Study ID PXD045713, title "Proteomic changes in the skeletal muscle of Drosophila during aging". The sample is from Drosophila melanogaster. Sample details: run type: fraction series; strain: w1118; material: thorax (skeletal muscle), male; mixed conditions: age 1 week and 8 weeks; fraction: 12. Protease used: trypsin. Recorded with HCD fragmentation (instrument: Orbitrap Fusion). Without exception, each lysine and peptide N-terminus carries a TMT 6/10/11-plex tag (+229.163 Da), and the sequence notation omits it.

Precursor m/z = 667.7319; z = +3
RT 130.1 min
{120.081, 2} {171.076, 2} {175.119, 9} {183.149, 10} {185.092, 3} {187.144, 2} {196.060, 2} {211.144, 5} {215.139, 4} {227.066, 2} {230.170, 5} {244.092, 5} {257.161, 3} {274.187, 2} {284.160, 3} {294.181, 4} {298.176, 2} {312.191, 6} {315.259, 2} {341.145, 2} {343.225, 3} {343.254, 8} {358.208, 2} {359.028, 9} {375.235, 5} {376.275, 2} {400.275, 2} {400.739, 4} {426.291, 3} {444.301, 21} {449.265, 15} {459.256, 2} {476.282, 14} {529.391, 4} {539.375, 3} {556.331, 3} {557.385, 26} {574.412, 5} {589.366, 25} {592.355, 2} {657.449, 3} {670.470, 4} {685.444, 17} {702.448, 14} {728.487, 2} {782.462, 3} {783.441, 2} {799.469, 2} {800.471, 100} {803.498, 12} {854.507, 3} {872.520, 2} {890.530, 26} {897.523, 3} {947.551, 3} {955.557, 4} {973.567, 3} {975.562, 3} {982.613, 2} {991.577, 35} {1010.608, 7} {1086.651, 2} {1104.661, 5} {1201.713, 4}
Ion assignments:
175.119 y1 +R
274.187 y2 +V
375.235 y3 +T
476.282 y4 +T
589.366 y5 +L
702.448 y6 +L
803.498 y7 +T
890.530 y8 +S
991.577 y9 +T
1104.661 y10 +L
1201.713 y11 +P
343.254 b1 +L
444.301 b2 +T
557.385 b3 +L
685.444 b4 +Q
800.471 b5 +D
897.523 b6 +P
1010.608 b7 +L
257.161 y2-NH3
358.208 y3-NH3
459.256 y4-NH3
872.520 y8-H2O
973.567 y9-H2O
1086.651 y10-H2O
592.355 y11-H2O(2+)
426.291 b2-H2O
539.375 b3-H2O
782.462 b5-H2O
783.441 b5-NH3
315.259 a1
529.391 a3
657.449 a4
982.613 a7
183.149 internal PL-CO
187.144 internal TL-CO
211.144 internal PL
215.139 internal TL
244.092 internal QD
294.181 internal PLT-H2O
312.191 internal PLT
341.145 internal QDP
230.170 intact tag
Best match: LTLQDPLTSTLLTTVR (secure, 99%)
PTMs: only the fixed ones | Molecular formula: C86[13C]4H158N21[15N]O28 | Calculated mass: 2000.1720 Da | Precursor error: +0.9 ppm | Bonds covered: 15 of 15